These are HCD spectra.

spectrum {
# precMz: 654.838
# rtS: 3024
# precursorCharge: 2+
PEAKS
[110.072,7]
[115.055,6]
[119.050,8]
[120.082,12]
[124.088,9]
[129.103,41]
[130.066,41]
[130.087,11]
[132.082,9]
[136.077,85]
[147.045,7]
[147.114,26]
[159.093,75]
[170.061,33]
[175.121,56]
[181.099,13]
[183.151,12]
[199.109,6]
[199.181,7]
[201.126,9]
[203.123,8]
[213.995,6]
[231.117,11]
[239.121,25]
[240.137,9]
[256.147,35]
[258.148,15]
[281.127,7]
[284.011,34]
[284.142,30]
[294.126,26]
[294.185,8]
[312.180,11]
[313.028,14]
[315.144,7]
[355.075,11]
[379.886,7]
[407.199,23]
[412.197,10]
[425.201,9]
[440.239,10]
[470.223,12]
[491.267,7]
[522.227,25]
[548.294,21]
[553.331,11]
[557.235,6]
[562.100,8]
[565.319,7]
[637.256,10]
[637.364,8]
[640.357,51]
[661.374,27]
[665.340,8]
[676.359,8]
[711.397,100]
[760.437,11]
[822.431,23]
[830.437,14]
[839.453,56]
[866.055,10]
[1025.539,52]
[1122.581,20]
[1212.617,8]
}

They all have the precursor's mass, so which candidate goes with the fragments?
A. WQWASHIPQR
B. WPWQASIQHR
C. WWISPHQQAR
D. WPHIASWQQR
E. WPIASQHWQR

Candidate B: WPWQASIQHR. In terms of matched b and y ions, the counts are 3 for A, 11 for B, 2 for C, 4 for D and 4 for E.

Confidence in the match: firm, 99%
Peaks accounted for: 110.072 imm(H), 159.093 imm(W), 175.121 y1, 201.126 internal-SI, 256.147 a2, 284.142 b2, 312.180 y2, 440.239 y3, 470.223 b3, 553.331 y4, 640.357 y5, 711.397 y6, 822.431 y7-NH3, 839.453 y7, 1025.539 y8, 1122.581 y9